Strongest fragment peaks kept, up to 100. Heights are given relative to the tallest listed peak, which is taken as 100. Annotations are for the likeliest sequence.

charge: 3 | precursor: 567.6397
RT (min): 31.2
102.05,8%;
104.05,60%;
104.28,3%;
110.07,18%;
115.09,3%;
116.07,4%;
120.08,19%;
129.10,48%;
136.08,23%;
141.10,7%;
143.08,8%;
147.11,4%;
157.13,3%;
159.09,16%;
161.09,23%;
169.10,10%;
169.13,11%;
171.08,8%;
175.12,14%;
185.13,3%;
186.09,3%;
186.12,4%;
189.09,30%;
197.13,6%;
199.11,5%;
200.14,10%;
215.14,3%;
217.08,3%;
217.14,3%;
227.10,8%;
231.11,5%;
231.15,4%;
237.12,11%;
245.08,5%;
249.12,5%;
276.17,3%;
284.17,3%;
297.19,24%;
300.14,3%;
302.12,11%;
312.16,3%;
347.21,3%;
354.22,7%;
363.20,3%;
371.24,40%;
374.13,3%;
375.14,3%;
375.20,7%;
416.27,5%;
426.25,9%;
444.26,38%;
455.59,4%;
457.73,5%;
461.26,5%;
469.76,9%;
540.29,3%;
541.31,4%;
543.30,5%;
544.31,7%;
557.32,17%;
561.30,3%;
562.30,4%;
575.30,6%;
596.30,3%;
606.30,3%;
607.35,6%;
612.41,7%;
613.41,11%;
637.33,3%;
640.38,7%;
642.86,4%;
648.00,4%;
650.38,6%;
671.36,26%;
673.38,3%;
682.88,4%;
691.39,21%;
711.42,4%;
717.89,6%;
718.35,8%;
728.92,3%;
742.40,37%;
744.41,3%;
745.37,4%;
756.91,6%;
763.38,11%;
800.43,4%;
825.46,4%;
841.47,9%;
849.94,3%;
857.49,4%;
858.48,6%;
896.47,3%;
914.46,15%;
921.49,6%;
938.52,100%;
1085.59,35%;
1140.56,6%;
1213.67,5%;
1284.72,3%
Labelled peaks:
175.12,y1
371.24,y3
186.12,y3^2+
557.32,y4
671.36,y5
742.40,y6
841.47,y7
938.52,y8
469.76,y8^2+
1085.59,y9
543.30,y9^2+
1213.67,y10
607.35,y10^2+
1284.72,y11
642.86,y11^2+
691.39,y12^2+
756.91,y13^2+
800.43,y14^2+
189.09,b2
763.38,b7
354.22,y3-NH3
540.29,y4-NH3
921.49,y8-NH3
461.26,y8-NH3^2+
682.88,y12-NH3^2+
171.08,b2-H2O
302.12,b3-H2O
745.37,b7-H2O
161.09,a2
141.10,PA-CO internal
169.10,PA internal
169.13,PV-CO internal
186.09,AN internal
197.13,PV internal
200.14,AK internal
276.17,KF internal
297.19,PAK internal
300.14,MPA internal
347.21,AKF internal
444.26,PAKF internal
541.31,PAKFP internal
640.38,PAKFPV internal
104.05,Imm-M
120.08,Imm-F
159.09,Imm-W
Leading candidate: TSMPAKFPVANWPVR - 99%
Explained intensity: 66%
Backbone bonds with an ion: 13 of 14
Taxon: Akkermansia muciniphila
Residues the ladder does not order: P13-V14

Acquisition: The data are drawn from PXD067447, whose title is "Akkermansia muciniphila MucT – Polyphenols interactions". The sample analysed here came from Akkermansia muciniphila ATCC BAA-835. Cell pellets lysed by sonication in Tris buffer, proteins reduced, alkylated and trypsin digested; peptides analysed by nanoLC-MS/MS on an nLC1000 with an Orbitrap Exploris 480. Sample conditions: strain: MucT (ATCC BAA-835); material: cells; medium: basal medium; treatment: vehicle control; time: 21 h. The peptides come from proteins digested with trypsin. Fragment spectra were generated by HCD and measured on Orbitrap Exploris 480.